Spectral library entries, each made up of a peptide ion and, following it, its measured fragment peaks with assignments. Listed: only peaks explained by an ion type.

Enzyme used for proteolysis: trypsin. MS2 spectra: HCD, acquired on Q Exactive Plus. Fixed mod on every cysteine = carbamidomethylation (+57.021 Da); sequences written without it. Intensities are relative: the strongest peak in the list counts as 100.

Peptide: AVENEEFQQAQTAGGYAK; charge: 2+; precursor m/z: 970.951
136.076/14.1 = immonium Y
143.118/100.0 = a2
147.113/27.4 = y1
171.113/43.8 = b2
216.099/9.9 = internal EN-CO
218.150/32.9 = y2
226.082/44.2 = internal EN-H2O
241.081/5.8 = internal EE-H2O
244.093/67.7 = internal EN
257.122/5.8 = internal QQ
259.091/7.4 = internal EE
276.134/12.4 = internal FQ
278.115/7.9 = internal GGY
328.161/8.0 = internal QQA
355.125/33.8 = internal ENE-H2O
373.135/43.9 = internal ENE
381.213/10.2 = y3
438.233/16.1 = y4
495.254/62.1 = y5
543.239/13.0 = b5
566.291/38.2 = y6
667.342/63.7 = y7
778.377/15.2 = y8-NH3
866.433/48.7 = y9
977.475/25.0 = y10-NH3
994.499/23.9 = y10
1122.551/15.7 = y11
1269.621/27.9 = y12
1398.666/9.4 = y13
Estimated confidence: confident, 99%